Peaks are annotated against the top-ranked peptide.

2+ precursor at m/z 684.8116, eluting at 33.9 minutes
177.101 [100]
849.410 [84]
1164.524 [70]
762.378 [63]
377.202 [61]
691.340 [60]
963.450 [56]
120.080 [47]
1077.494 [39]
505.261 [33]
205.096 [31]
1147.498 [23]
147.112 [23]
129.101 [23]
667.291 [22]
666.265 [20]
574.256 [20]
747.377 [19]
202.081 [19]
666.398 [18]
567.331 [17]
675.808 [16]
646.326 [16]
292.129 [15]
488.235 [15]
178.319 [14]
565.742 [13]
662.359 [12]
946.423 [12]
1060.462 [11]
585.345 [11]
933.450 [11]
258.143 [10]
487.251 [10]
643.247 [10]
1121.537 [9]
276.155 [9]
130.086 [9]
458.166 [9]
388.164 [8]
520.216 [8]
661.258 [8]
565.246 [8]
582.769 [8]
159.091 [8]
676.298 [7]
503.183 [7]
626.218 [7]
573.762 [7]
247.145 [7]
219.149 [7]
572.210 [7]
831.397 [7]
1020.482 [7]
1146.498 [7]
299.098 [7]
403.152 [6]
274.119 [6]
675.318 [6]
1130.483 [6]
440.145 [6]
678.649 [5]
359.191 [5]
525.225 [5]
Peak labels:
  147.112 y1 +K
  276.155 y2 +E
  377.202 y3 +T
  505.261 y4 +Q
  691.340 y5 +W
  762.378 y6 +A
  849.410 y7 +S
  963.450 y8 +N
  1077.494 y9 +N
  1164.524 y10 +S
  582.769 y10^2
  205.096 b2 +GF
  292.129 b3 +S
  520.216 b5 +NN
  129.101 y1-18
  130.086 y1-17
  258.143 y2-18
  359.191 y3-18
  487.251 y4-18
  488.235 y4-17
  831.397 y7-18
  946.423 y8-17
  1060.462 y9-17
  1147.498 y10-17
  573.762 y10-18^2
  574.256 y10-17^2
  274.119 b3-18
  388.164 b4-18
  503.183 b5-17
  661.258 b7-17
  177.101 a2
  675.808 precursor-18^2
  676.298 precursor-17^2
  202.081 SN internal
  120.080 Imm-F
  159.091 Imm-W
Candidate: GFSNNSAWQTEK 99%
Molecular formula: C59H85N17O21; Backbone bonds with an ion: 10 of 11; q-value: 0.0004

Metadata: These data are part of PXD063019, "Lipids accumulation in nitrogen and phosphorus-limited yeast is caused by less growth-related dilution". The study's record names Yarrowia lipolytica and Rhodotorula toruloides. Sample conditions: strain: IFO0880; material: cells; method: label-free data-dependent acquisition, Orbitrap Fusion Lumos. Digest: trypsin. Fragmentation method: HCD.